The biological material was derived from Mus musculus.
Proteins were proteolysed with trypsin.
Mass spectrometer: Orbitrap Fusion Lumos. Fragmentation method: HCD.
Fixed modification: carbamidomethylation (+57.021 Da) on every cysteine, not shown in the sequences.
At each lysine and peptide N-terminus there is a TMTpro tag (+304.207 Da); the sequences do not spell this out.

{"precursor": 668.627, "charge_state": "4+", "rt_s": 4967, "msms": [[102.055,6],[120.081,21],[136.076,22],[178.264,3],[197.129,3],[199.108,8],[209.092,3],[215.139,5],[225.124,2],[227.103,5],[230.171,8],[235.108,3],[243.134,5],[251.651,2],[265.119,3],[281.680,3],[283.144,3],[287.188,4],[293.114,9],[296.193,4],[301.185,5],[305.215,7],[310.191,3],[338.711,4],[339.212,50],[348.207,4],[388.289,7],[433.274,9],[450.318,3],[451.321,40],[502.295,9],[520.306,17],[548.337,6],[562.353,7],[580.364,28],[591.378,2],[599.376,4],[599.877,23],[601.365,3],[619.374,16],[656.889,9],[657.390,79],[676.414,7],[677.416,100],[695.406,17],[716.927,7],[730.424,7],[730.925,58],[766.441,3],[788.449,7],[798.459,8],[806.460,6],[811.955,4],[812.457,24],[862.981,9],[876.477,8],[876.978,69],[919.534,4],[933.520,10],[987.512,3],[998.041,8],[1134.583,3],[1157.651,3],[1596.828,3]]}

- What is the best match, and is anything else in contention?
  {"QSVFKDFYELEPEK": "near certain, 99%"}

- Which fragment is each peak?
  102.06 = Imm-E | 120.08 = Imm-F | 136.08 = Imm-Y | 199.11 = internal-EP-CO | 209.09 = internal-EP-H2O | 215.14 = internal-EL-CO | 225.12 = internal-EL-H2O | 227.10 = internal-EP | 243.13 = internal-EL | 265.12 = internal-YE-CO | 281.68 = y2-H2O^2 | 293.11 = internal-YE | 305.22 = whole tag | 339.21 = y3^2 | 433.27 = b1 | 451.32 = y1 | 502.30 = b2-H2O | 520.31 = b2 | 548.34 = internal-KD | 562.35 = y2-H2O | 580.36 = y2 | 591.38 = a3 | 599.88 = b5^2 | 601.37 = b3-H2O | 619.37 = b3 | 657.39 = b6^2 | 677.42 = y3 | 695.41 = internal-FKD | 730.93 = b7^2 | 766.44 = b4 | 788.45 = y4-H2O | 806.46 = y4 | 812.46 = b8^2 | 876.98 = b9^2 | 933.52 = b10^2 | 998.04 = b11^2

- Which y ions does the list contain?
  y1, y2, y3 and y4.